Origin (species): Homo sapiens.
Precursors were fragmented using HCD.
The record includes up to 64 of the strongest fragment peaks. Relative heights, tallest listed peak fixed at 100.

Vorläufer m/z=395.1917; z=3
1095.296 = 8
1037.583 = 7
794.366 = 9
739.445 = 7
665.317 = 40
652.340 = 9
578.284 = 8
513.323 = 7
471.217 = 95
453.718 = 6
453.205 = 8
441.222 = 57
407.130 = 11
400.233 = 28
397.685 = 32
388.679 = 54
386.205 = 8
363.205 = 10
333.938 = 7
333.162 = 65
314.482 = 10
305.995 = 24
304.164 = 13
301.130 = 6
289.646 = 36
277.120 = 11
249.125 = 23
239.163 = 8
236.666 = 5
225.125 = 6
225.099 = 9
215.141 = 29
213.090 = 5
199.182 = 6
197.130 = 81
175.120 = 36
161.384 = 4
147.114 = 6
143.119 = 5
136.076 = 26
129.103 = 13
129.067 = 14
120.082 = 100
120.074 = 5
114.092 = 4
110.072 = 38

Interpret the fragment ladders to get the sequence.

Precursor record: m/z 395.1917 | charge 3+ | neutral mass 1182.553 Da.

Reading the y ions from the C-terminus, with water plus a proton (19.018) as the start:
y1 175.120: +156.102 = R
y2 304.164: +129.044 = E
y3 441.222: +137.058 = H
y4 578.284: +137.062 = H
y5 665.317: +87.033 = S
y6 794.366: +129.049 = E
MH+ - last y ion: 389.19 = a gap, not read here

These steps get as far as [389.19 Da]ESHHER, leaving the gaps open.

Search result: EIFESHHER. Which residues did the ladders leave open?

EIF weighs 389.195, for the gap of 389.19.
Calculated mass 1182.542 Da; observed 1182.553 Da.

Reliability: near certain, 99%
Peak assignments: {"175.120": "y1", "304.164": "y2", "441.222": "y3", "578.284": "y4", "289.646": "y4(2+)", "665.317": "y5", "333.162": "y5(2+)", "794.366": "y6", "397.685": "y6(2+)", "471.217": "y7(2+)", "314.482": "y7(3+)", "388.679": "y6-18(2+)", "225.125": "b2-18", "215.141": "a2", "225.099": "int. SH", "249.125": "int. FE-28", "277.120": "int. FE", "110.072": "immonium H", "120.082": "immonium F"}